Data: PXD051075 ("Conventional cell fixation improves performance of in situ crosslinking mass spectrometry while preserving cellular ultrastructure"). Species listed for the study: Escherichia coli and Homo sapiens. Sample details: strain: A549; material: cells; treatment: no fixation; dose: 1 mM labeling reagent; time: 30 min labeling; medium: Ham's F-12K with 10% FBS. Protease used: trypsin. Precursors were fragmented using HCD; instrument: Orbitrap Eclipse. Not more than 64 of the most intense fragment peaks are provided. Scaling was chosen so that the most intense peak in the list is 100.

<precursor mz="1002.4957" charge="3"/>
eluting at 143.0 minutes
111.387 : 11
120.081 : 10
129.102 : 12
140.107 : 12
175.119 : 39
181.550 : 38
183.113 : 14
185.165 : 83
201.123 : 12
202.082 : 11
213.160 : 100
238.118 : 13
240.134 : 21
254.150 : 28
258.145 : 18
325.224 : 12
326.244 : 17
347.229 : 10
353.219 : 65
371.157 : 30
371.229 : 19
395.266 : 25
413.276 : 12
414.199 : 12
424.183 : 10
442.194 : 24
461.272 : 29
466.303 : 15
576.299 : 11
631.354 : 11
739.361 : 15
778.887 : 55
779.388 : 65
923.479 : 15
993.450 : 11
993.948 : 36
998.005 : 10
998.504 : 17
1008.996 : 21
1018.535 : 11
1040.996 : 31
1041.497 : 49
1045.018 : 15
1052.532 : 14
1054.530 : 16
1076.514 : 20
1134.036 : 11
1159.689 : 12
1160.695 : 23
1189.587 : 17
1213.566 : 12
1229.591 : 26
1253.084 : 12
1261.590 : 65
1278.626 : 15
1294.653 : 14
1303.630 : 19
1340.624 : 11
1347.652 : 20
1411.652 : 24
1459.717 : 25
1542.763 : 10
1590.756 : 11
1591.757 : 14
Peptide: VIISAPSADAPM[+15.9949]FVMGVNHEK[+56.0262]YDNSLK (likely, 80%) or VIISAPSADAPMFVM[+15.9949]GVNHEK[+56.0262]YDNSLK (unlikely, 10%)
The doubt is over which residue is modified.
Protein match: Glyceraldehyde-3-phosphate dehydrogenase (GAPDH, P04406)
Protein's organism: Homo sapiens
Precursor neutral mass: 3004.465 Da
Peak labels under the best match:
immonium F: 120.081
y1-18: 129.102
a2: 185.165
b2: 213.160
b3: 326.244
y3: 347.229
internal PSAD: 371.157
b4-18: 395.266
b4: 413.276
internal PSADA: 442.194
y4: 461.272
b5-18: 466.303
y5: 576.299
y6: 739.361
y7: 923.479
y17-64(2+): 1008.996
y17(2+): 1040.996
y17(2+) isotope: 1041.497
y8: 1052.532
y18(2+): 1076.514
y19(2+): 1134.036
y9: 1189.587
y22-64(2+): 1229.591
y22-17(2+): 1253.084
y22(2+): 1261.590
y10: 1303.630
y24(2+): 1340.624
y12: 1459.717
y13: 1590.756
y13 isotope: 1591.757